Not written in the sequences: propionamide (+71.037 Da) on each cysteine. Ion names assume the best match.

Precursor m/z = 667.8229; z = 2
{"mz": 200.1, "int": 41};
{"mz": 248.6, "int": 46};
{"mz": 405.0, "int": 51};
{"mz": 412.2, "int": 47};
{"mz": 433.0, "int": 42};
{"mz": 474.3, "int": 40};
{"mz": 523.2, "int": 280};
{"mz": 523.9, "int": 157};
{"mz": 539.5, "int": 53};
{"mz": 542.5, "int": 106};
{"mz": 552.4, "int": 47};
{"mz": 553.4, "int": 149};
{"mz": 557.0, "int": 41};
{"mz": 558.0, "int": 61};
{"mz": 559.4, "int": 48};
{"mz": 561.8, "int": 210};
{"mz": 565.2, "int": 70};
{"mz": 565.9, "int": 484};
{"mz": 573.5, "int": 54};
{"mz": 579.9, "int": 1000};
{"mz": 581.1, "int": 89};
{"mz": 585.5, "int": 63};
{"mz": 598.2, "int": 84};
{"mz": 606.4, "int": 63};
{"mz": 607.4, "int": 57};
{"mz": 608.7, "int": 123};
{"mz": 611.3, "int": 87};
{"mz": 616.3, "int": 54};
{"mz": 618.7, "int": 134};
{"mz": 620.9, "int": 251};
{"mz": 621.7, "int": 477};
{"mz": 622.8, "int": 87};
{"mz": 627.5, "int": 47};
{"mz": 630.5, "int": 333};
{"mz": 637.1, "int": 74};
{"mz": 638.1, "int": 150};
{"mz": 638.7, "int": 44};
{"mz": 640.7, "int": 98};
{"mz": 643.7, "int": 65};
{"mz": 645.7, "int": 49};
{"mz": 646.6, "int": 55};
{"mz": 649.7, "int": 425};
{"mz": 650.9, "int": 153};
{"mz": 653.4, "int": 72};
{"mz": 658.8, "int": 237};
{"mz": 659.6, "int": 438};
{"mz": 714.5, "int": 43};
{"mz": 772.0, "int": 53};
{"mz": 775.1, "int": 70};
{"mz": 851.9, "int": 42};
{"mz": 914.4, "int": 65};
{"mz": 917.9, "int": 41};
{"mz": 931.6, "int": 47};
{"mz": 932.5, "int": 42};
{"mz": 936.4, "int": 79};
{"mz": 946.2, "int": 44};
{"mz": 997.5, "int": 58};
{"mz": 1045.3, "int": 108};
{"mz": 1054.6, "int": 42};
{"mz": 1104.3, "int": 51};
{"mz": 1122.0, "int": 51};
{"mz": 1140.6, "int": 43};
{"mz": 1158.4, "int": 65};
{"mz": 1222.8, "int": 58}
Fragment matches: [(523.2, "b9^2+"), (561.8, "y10^2+"), (579.9, "b10^2+"), (618.7, "y11^2+"), (630.5, "b11^2+"), (653.4, "y6-17"), (658.8, "parent-18^2+"), (931.6, "b8"), (936.4, "y8"), (1045.3, "b9"), (1140.6, "b10-18"), (1158.4, "b10")]
Candidate: VLGEEHHENITG
Posterior probability: 0.98
PTMs: none; Formula: C56H87N17O21; Monoisotopic mass: 1333.6262 Da; Matched intensity: 33%; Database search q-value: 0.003; Observed mass: 1333.631 Da; Order not shown by the fragments: G3-E4, E5-E8

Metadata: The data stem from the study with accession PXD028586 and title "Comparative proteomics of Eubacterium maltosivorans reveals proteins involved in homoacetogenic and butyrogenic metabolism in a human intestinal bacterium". Sample organism: Eubacterium maltosivorans. Sample details: material: cells; time: late exponential phase. Digested with trypsin. Setup: LTQ Orbitrap, CID. Expect fragment mass errors of up to 0.5 m/z.